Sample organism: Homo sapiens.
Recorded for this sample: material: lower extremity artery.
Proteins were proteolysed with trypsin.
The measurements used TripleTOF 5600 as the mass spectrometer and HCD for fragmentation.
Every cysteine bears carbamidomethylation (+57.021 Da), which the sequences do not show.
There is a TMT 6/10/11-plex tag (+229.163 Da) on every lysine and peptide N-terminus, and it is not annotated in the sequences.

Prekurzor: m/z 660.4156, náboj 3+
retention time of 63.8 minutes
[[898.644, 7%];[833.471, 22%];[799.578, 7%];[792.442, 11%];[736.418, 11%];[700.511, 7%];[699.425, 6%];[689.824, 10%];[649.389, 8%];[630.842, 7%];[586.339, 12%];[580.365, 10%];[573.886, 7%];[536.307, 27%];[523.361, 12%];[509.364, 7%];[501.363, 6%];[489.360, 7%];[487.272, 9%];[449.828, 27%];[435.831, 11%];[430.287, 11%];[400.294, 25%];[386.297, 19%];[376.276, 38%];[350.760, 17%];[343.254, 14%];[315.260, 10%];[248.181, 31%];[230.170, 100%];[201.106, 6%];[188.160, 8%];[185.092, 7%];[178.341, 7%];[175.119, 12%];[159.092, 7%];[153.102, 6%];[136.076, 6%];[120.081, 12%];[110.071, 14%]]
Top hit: IKVVFTPSICK, firm
Mods: only the fixed ones | Theoretical neutral mass: 1978.2258 Da | Precursor mass error: -0.4 ppm | Share of listed intensity explained: 62% | Cleavages seen: 10 of 10 | Neutral mass: 1978.225 Da | Order not shown by the fragments: none
Fragment annotation:
[[898.644, 7%] [b4];[833.471, 22%] [y5];[799.578, 7%] [b3];[792.442, 11%] [?];[736.418, 11%] [y4];[700.511, 7%] [b2];[699.425, 6%] [?];[689.824, 10%] [?];[649.389, 8%] [y3];[630.842, 7%] [?];[586.339, 12%] [?];[580.365, 10%] [?];[573.886, 7%] [b6++];[536.307, 27%] [y2];[523.361, 12%] [b5++];[509.364, 7%] [?];[501.363, 6%] [?];[489.360, 7%] [?];[487.272, 9%] [?];[449.828, 27%] [b4++];[435.831, 11%] [?];[430.287, 11%] [?];[400.294, 25%] [b3++];[386.297, 19%] [?];[376.276, 38%] [y1];[350.760, 17%] [b2++];[343.254, 14%] [b1];[315.260, 10%] [a1];[248.181, 31%] [?];[230.170, 100%] [cleaved tag];[201.106, 6%] [?];[188.160, 8%] [?];[185.092, 7%] [internal PS];[178.341, 7%] [?];[175.119, 12%] [?];[159.092, 7%] [?];[153.102, 6%] [?];[136.076, 6%] [?];[120.081, 12%] [immonium F];[110.071, 14%] [?]]